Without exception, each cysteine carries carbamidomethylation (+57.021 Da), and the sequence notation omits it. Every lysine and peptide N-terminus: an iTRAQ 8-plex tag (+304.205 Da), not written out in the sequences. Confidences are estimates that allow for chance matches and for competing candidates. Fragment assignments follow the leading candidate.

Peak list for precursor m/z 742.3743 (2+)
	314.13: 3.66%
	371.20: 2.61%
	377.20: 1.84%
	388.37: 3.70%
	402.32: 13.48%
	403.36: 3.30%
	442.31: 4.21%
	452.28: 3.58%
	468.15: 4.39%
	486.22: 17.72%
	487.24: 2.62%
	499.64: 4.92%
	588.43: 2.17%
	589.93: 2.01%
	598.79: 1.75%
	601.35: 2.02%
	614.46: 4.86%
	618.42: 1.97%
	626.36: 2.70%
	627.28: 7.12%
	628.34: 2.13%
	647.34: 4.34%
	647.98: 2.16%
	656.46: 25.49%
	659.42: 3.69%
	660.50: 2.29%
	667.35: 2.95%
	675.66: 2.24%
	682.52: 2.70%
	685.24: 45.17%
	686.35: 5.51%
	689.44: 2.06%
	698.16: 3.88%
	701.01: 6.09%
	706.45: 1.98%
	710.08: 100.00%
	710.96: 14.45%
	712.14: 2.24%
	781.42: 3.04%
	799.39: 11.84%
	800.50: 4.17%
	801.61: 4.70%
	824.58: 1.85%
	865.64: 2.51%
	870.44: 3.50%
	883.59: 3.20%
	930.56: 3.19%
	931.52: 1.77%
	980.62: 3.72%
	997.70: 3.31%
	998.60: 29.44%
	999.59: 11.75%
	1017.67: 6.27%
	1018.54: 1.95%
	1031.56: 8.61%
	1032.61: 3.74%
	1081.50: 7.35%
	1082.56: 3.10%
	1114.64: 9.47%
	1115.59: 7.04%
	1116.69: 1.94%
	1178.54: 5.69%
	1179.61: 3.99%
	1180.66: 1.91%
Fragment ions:
486.22: y5
601.35: y6 +D
799.39: y8 +PT
870.44: y9 +A
442.31: b1 +H
614.46: b3 +TA
883.59: b6 +APT
998.60: b7 +D
656.46: b10(2+) +PTD
371.20: y4-H2O
468.15: y5-H2O
781.42: y8-H2O
667.35: b4-H2O
980.62: b7-H2O
685.24: b4 or b11(2+)
487.24: y5 iso1
800.50: y8 iso1
999.59: b7 iso1
Top hit: HTAAPTDPTDGP
Reliability: 90%
Elemental formula: C56[13C]7H98N17[15N]O23
Calculated mass: 1482.7257 Da
Precursor error: +5.6 ppm
Share of listed intensity explained: 39%
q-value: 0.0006
Observed mass: 1482.734 Da
Order not fixed by the main ion series: T2-A3, P5-T6, P8-D10, G11-P12

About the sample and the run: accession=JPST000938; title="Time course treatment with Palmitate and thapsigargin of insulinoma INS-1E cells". Derived from Rattus rattus. Conditions of this sample: material: INS-1E insulinoma cells; strain: INS-1E. The digestion used trypsin. Fragment spectra were generated by CID and measured on LTQ Orbitrap Velos. Fragment tolerance: 0.5 m/z.